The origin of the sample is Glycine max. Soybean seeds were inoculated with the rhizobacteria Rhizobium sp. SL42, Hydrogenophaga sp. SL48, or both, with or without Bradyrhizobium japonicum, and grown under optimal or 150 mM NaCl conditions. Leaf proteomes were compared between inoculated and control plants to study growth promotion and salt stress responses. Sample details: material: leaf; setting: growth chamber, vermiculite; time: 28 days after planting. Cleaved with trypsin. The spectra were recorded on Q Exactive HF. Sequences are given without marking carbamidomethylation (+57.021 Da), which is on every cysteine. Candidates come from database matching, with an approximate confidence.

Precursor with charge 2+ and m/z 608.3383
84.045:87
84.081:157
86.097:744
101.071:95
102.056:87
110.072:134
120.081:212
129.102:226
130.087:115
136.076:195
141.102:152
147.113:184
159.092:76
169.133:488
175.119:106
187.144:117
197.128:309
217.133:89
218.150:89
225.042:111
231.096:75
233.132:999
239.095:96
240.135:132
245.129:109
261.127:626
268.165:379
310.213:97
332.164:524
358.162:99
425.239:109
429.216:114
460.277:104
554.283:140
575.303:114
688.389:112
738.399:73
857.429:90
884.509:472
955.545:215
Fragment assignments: [(147.113, "y1"), (218.150, "y2"), (460.277, "y4"), (575.303, "y5"), (688.389, "y6"), (884.509, "y8"), (955.545, "y9"), (261.127, "b2"), (332.164, "b3"), (429.216, "b4"), (129.102, "y1-H2O"), (130.087, "y1-NH3"), (197.128, "b2-CH4SO"), (268.165, "b3-CH4SO"), (233.132, "a2"), (310.213, "internal-PVI"), (358.162, "internal-IDE"), (425.239, "internal-PVID"), (554.283, "internal-PVIDE"), (84.045, "imm E-H2O"), (84.081, "imm K-NH3"), (86.097, "imm L/I"), (102.056, "imm E")]
Match: M[+15.9949]IAPVIDELAK
Reliability: 0.99
Mods: oxidation on M1
Theoretical neutral mass: 1214.6581 Da
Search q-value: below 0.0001
Precursor neutral mass: 1214.662 Da
Order not shown by the fragments: M1-I2, E8-L9